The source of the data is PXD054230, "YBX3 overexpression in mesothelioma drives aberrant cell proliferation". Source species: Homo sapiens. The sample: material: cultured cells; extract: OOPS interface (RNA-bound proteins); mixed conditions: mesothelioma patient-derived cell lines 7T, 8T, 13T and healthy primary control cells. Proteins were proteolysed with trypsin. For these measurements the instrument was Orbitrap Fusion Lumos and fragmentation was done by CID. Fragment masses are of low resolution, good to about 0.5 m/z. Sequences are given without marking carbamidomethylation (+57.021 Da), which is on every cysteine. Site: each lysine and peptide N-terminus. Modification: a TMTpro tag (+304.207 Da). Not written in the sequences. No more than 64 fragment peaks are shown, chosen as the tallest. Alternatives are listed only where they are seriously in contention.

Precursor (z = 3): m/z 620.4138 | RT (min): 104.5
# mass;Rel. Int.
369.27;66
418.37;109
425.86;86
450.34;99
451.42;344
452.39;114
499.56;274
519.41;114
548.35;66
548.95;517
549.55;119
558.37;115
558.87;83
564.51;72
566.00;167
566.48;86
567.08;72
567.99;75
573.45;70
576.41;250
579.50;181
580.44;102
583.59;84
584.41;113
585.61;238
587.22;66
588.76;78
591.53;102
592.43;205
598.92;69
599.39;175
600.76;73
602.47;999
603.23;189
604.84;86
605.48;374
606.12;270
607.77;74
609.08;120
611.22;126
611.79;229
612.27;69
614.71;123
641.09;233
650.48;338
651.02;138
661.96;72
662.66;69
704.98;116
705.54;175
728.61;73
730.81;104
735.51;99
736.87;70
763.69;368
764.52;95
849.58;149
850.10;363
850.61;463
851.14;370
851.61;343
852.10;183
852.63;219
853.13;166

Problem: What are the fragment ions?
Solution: 425.86 -> b2^2, 451.42 -> y1, 452.39 -> y1 iso1, 499.56 -> b3^2, 548.95 -> b4^2, 579.50 -> y2, 605.48 -> b5^2, 614.71 -> parent-18^3, 641.09 -> b6^2, 650.48 -> y3, 704.98 -> b7^2, 763.69 -> y4, 764.52 -> y4 iso1, 850.61 -> b2

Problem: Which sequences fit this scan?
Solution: KLFVIAQK (0.99)

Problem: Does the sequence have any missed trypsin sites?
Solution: 1; cleavage was missed after K1.

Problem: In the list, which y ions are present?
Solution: y1, y2, y3 and y4.